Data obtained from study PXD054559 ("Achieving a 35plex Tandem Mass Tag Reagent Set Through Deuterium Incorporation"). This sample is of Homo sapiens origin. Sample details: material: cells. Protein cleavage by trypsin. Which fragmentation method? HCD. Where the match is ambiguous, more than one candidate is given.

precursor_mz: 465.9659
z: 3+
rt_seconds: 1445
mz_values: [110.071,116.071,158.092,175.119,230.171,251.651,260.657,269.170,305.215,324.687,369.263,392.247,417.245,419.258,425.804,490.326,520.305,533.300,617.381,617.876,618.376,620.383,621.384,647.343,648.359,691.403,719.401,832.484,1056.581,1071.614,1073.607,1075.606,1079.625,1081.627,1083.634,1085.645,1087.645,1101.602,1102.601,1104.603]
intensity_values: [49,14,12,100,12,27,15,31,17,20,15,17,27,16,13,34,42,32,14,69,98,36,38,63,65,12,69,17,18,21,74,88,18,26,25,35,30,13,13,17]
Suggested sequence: [TMTpro]-NTQAILK[TMTpro], high
Mods: a TMTpro tag on the N-terminus and a TMTpro tag on K7 | Formula: C50[13C]14H112N12[15N]4O17 | Calculated mass: 1394.8742 Da | Mass error: +1.2 ppm | Intensity explained: 18% | Backbone bonds with an ion: 5 of 6 | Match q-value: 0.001 | Protein: Myosin-1 (MYH1, P12882) | Protein positions: 1649-1655 | Measured neutral mass: 1394.876 Da | Order not fixed by the main ion series: L6-K7
Fragment assignments: cleaved tag = 305.215, b1 = 419.258, b2 = 520.305, b3 = 648.359, a4 = 691.403, b4 = 719.401, b5 = 832.484